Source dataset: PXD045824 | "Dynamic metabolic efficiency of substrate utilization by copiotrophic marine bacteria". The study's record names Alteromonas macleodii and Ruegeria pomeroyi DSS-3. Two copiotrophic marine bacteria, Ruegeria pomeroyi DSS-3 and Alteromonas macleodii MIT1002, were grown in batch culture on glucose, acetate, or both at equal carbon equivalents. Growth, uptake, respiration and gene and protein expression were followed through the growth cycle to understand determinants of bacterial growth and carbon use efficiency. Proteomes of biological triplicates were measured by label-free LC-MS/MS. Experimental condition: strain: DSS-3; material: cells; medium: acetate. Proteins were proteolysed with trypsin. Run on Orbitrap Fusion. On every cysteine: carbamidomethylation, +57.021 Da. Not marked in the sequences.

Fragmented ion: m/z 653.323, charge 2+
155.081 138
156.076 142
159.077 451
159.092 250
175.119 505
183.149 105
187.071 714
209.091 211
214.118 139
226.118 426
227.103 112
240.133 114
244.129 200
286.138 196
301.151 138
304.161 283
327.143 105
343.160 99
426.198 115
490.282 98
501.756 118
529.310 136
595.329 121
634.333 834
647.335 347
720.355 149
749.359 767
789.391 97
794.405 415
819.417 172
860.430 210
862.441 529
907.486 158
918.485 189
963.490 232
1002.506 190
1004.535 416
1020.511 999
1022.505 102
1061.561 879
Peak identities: 159.077 -> a2; 175.119 -> y1; 187.071 -> b2; 286.138 -> b3; 343.160 -> b4; 426.198 -> b5-H2O; 490.282 -> y4; 501.756 -> y10-H2O++; 634.333 -> y6; 749.359 -> y7; 862.441 -> y8; 963.490 -> y9; 1002.506 -> y10-H2O; 1020.511 -> y10
Candidates: {"DAVGTLDGSAMLR": 0.90}
Modifications: none
Elemental formula: C53H92N16O20S
Monoisotopic mass: 1304.6395 Da
Share of listed intensity explained: 50%
Bonds covered: 8 of 12
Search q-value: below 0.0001
Taxon: Ruegeria pomeroyi
Apparently also in the isolation window: DKGPLFTLEER [z=2] - 244.129 -> b2; 301.151 -> b3; 304.161 -> y2; 647.335 -> y5; 794.405 -> y6; 907.486 -> y7; 1004.535 -> y8; 1061.561 -> y9